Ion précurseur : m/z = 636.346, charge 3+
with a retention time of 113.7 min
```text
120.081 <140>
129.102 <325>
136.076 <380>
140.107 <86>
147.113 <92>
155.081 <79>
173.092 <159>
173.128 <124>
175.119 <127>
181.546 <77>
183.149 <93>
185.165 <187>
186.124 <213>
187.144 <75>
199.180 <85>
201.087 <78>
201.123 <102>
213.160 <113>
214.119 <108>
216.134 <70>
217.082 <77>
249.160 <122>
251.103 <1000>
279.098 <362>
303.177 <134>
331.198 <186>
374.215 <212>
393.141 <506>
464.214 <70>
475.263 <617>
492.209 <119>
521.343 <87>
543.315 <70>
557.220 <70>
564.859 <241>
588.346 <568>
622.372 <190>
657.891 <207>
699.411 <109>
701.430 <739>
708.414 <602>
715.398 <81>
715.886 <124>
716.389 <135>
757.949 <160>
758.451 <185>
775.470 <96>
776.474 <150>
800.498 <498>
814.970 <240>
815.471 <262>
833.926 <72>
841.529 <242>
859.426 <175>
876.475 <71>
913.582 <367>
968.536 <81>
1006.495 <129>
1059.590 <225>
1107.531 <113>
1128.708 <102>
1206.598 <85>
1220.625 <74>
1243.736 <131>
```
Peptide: DYNVTAN[Deamidated]SKLVIITAGAR
ID confidence: 0.99
Modifications: deamidation on N7 | Elemental formula: C83H139N23O28 | Calculated monoisotopic mass: 1906.0160 Da | Share of listed intensity explained: 75% | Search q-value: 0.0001 | Taxon: Homo sapiens | Observed mass: 1906.016 Da
Ion assignments: 175.12 -> y1 | 303.18 -> y3 | 374.22 -> y4 | 475.26 -> y5 | 588.35 -> y6 | 701.43 -> y7 | 800.50 -> y8 | 913.58 -> y9 | 521.34 -> y10^2 | 1128.71 -> y11 | 564.86 -> y11^2 | 1243.74 -> y12 | 622.37 -> y12^2 | 657.89 -> y13^2 | 708.41 -> y14^2 | 757.95 -> y15^2 | 814.97 -> y16^2 | 279.10 -> b2 | 393.14 -> b3 | 492.21 -> b4 | 1107.53 -> b10 | 1206.60 -> b11 | 699.41 -> y14-H2O^2 | 251.10 -> a2 | 464.21 -> a4 | 155.08 -> TA-H2O internal | 173.09 -> TA internal | 173.13 -> VT-CO internal | 185.17 -> LV-CO internal | 186.12 -> NV-CO internal | 201.12 -> VT internal | 213.16 -> LV internal | 214.12 -> NV internal | 216.13 -> SK internal | 136.08 -> immonium Y | 758.45 -> y15^2 iso1 | 815.47 -> y16^2 iso1

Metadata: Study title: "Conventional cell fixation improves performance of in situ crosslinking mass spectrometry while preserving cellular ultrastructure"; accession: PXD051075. Organisms in this study: Escherichia coli and Homo sapiens. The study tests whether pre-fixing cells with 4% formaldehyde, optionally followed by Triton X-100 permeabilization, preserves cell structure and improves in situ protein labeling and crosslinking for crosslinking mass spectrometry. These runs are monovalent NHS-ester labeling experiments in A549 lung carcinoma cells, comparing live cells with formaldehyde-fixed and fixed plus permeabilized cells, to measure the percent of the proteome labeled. Digestion enzyme: trypsin. Data were collected with HCD fragmentation on Orbitrap Eclipse.